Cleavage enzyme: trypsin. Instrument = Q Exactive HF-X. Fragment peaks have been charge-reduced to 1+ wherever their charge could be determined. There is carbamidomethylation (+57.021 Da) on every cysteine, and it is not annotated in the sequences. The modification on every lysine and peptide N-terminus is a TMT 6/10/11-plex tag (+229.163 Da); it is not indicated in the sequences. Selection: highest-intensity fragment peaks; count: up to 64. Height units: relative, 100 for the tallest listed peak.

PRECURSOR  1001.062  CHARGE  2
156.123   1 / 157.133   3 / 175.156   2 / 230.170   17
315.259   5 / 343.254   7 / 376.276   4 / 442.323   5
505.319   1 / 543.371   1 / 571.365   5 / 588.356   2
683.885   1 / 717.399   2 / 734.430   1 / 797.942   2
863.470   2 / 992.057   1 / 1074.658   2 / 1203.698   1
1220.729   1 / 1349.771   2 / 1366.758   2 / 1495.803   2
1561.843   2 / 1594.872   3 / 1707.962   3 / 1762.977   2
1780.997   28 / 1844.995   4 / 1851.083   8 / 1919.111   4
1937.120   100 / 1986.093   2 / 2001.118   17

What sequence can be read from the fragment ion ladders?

The precursor is at m/z 1001.062, its charge is 2+, and its neutral mass is 2000.109 Da.

Start at 1.007 (a proton) and follow the b series from the N-terminus:
b1 343.254: +342.247 = L/I with the terminal +229.16
b2 442.323: +99.069 = V
b3 571.365: +129.042 = E
b4 734.430: +163.065 = Y
b5 863.470: +129.040 = E
b6 1220.729: +357.259 = K(+229.16)
b7 1349.771: +129.042 = E
Last b -> MH+ - H2O (whole peptide): 633.34 = a gap of unknown composition

Reading, N- to C-terminus: LVEYEKE[633.34] (unresolved stretches are given as masses). Each L may be isoleucine.

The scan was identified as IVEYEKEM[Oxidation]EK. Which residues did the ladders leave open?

633.34: M[Oxidation]EK[TMT6plex], 633.336 by calculation
Whole peptide: calculated 2000.111 Da, measured 2000.109.

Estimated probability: 99%
Assignments: 376.28 y1, 505.32 y2, 343.25 b1, 442.32 b2, 571.37 b3, 734.43 b4, 863.47 b5, 1220.73 b6, 1349.77 b7, 588.36 y3-CH4SO, 717.40 y4-CH4SO, 1074.66 y5-CH4SO, 1366.76 y7-CH4SO, 1495.80 y8-CH4SO, 1594.87 y9-CH4SO, 1203.70 b6-NH3, 1561.84 b9-CH4SO, 315.26 a1, 543.37 a3, 992.06 prec-H2O^2+, 2001.12 prec, 230.17 cleaved tag